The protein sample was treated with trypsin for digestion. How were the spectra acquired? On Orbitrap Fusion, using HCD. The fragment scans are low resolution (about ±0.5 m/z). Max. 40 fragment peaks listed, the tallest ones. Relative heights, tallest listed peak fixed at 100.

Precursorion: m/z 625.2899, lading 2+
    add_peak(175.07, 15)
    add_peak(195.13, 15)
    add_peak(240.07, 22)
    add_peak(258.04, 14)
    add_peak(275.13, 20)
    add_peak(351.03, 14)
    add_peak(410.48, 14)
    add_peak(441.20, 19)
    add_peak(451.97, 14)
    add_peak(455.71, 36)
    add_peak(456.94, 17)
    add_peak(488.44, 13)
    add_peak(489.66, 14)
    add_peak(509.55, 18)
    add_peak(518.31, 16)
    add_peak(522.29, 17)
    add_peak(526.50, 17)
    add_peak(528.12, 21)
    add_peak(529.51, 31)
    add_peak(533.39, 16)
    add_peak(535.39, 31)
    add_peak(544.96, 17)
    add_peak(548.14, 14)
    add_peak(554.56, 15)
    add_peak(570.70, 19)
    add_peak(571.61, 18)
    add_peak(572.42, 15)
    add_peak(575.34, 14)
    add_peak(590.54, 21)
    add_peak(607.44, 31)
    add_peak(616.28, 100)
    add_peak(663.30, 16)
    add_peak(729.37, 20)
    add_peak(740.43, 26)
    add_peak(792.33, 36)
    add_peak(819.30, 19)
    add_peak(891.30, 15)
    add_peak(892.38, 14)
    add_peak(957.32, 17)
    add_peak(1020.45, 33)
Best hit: QTEVEQMEQK (99%)
Modified residues: none
Molecular formula: C50H84N14O21S
Mass error: -0.3 ppm
Explained intensity: 35%
Neutral mass: 1248.565 Da
Stretches of unproven order: Q1-T2, M7-E8, Q9-K10
Labelled peaks: y2-NH3 at 258.04, y2 at 275.13, b4-NH3 at 441.20, y4 at 535.39, p-H2O^2+ at 616.28, y5 at 663.30, y6 at 792.33, y7 at 891.30, b8-H2O at 957.32, y8 at 1020.45